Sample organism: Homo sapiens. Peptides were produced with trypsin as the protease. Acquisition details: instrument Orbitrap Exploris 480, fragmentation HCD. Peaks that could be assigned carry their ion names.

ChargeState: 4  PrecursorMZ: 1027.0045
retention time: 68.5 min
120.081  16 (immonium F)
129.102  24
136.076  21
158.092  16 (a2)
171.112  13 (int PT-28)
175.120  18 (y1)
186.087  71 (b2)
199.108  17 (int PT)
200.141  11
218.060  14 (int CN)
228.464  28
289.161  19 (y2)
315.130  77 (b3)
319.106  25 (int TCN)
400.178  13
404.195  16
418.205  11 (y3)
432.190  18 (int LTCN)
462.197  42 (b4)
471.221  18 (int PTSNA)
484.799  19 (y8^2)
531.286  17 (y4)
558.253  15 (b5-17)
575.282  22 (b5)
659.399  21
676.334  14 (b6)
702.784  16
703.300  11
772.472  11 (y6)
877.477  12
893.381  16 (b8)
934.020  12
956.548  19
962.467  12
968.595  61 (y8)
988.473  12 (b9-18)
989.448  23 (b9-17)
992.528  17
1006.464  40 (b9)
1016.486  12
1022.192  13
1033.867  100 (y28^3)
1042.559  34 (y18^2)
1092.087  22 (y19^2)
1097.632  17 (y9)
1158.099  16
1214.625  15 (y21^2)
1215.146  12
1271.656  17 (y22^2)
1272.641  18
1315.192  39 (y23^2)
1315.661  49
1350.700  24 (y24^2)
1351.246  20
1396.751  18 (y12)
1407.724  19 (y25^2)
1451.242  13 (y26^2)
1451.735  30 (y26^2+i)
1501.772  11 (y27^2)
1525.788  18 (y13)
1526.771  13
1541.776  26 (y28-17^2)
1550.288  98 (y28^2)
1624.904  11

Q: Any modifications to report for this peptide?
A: No, none to report.

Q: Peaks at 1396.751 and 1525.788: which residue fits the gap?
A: Here the gap is 129.037, a match for glutamate (E) with its residue mass of 129.043.

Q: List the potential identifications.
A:
1. NAEFLTCNIPTSNASNNMVTTEKVENGQEPVIKLENR (near certain)

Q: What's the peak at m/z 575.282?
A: m/z: 575.282 | Ion: b5 | Description: the first 5 residues (NAEFL), charge 1+

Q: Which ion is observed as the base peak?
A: m/z 1033.867 = y28^3; the last 28 residues (PTSNASNNMVTTEKVENGQEPVIKLENR), charge 3+.

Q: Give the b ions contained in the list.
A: b2, b3, b4, b5, b6, b8 and b9.